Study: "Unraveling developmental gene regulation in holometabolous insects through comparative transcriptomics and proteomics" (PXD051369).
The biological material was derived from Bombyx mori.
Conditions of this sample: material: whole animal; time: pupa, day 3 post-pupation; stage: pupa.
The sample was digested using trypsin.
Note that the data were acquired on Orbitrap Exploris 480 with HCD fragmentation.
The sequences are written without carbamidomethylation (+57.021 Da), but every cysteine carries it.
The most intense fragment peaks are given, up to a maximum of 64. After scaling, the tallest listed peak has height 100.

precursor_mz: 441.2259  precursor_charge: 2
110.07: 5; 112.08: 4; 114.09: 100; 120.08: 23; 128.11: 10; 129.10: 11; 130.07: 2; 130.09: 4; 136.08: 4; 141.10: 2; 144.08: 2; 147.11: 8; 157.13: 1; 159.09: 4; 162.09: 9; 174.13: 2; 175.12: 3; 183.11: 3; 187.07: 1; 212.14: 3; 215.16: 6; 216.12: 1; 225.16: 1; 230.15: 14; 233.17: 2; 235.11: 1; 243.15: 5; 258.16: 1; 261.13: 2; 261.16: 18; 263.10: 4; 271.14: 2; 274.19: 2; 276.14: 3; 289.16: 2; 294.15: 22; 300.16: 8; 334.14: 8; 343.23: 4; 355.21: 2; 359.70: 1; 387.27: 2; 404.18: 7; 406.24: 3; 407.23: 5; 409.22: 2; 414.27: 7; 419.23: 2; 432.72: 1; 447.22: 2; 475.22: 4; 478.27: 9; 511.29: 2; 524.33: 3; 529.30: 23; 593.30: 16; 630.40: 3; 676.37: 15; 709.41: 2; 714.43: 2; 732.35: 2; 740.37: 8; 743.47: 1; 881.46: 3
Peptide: [Acetyl]-VFDAIM[Oxidation]K - 90%
Mods: acetylation on the N-terminus and oxidation on M6
Calculated monoisotopic mass: 880.4364 Da
Mass error: +0.9 ppm
Cleavages seen: 6 of 6
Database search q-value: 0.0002
Peak assignments: y1 (147.11), y2 (294.15), y3 (407.23), y4 (478.27), y5 (593.30), y6 (740.37), b2 (289.16), b3 (404.18), b4 (475.22), y1-H2O (129.10), y1-NH3 (130.09), y2-CH4SO (230.15), y2-H2O (276.14), y3-CH4SO (343.23), y4-CH4SO (414.27), y5-CH4SO (529.30), y6-CH4SO (676.37), b2-H2O (271.14), a1 (114.09), a2 (261.16), int(DA) (187.07), int(FD-CO) (235.11), int(IM[Oxidation]) (261.13), int(FD) (263.10), int(DAI) (300.16), int(FDA) (334.14), imm(F) (120.08)